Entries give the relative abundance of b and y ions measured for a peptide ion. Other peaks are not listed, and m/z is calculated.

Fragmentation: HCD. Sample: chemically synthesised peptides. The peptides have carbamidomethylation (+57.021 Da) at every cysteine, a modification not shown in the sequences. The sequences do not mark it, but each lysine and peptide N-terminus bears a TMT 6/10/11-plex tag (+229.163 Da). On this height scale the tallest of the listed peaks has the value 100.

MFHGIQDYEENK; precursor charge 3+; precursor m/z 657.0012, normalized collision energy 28
323.173 13 b3++
351.683 55 b4++
361.211 2 b1
376.276 16 y1
408.225 24 b5++
456.237 2 y5++
472.255 42 b6++
490.319 33 y2
508.279 8 b2
529.768 100 b7++
577.780 5 y7++
611.300 23 b8++
619.361 45 y3
645.338 24 b3
662.833 2 y9++
675.821 34 b9++
702.359 12 b4
731.362 4 y10++
740.342 14 b10++
748.404 32 y4
797.364 3 b11++
815.444 14 b5
911.467 16 y5
943.502 2 b6
1026.494 18 y6
1058.529 3 b7
1154.553 8 y7

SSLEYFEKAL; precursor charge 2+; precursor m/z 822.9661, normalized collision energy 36
317.202 52 b1
404.234 61 b2
517.318 49 b3
560.397 53 y3
646.361 96 b4
689.440 42 y4
721.900 100 b8++
757.419 72 b9++
809.424 63 b5
836.508 46 y5
956.493 51 b6
999.571 53 y6
1085.535 40 b7
1128.614 40 y7
1328.730 29 y9

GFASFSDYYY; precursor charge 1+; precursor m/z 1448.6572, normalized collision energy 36
287.192 32 b1
434.260 49 b2
505.297 46 b3
592.329 61 b4
739.398 21 b5
826.430 12 b6
941.457 100 b7
1104.520 7 b8

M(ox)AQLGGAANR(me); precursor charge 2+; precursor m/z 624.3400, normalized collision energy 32
189.135 100 y1
303.178 9 y2
374.215 7 y3
377.206 66 b1
448.243 22 b2
502.273 10 y5
559.295 69 y6
672.379 49 y7
689.385 28 b4
746.407 11 b5
800.437 37 y8
803.428 18 b6
871.474 100 y9
874.465 18 b7
945.503 16 b8
1059.545 28 b9

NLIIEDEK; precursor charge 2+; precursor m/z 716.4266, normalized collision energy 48
344.213 100 b1
376.276 16 y1
457.297 64 b2
505.318 20 y2
570.381 28 b3
620.345 7 y3
683.465 5 b4
749.388 5 y4
812.508 2 b5
862.472 5 y5
927.535 3 b6
975.556 2 y6

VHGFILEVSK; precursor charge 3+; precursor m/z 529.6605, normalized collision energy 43
232.158 3 y2++
233.652 66 b2++
262.163 100 b3++
329.239 30 b1
335.697 88 b4++
376.276 38 y1
392.239 24 b5++
448.781 2 b6++
463.308 92 y2
466.298 20 b2
523.319 66 b3
562.376 39 y3
670.387 57 b4
691.419 25 y4
783.471 12 b5
804.503 10 y5
896.556 2 b6
1025.598 1 b7

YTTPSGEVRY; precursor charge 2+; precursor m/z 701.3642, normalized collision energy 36
182.081 4 y1
338.182 6 y2
393.234 38 b1
404.203 1 y7++
437.251 67 y3
494.281 30 b2
595.329 62 b3
610.827 28 b9++
623.315 4 y5
710.347 5 y6
779.414 15 b5
807.400 41 y7
836.435 29 b6
908.447 17 y8
965.478 100 b7
1009.495 52 y9
1064.546 13 b8

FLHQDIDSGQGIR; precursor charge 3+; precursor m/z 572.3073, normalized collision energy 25
175.119 6 y1
314.194 14 b3++
345.224 5 y3
377.239 3 b1
378.224 37 b4++
435.737 100 b5++
473.283 2 y4
490.323 20 b2
492.279 24 b6++
530.305 11 y5
544.770 9 y10++
549.793 30 b7++
593.309 6 b8++
613.300 4 y11++
617.337 32 y6
621.819 2 b9++
627.382 42 b3
685.849 3 b10++
714.359 7 b11++
732.363 56 y7
755.440 1 b4
770.901 2 b12++
845.448 25 y8
870.467 2 b5
960.474 37 y9
1088.533 7 y10

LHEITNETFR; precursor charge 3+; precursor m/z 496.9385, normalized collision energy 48
175.119 25 y1
240.660 25 b2++
305.182 6 b3++
322.187 8 y2
343.254 100 b1
423.235 9 y3
480.313 43 b2
552.278 3 y4
609.356 10 b3
666.321 4 y5
767.368 4 y6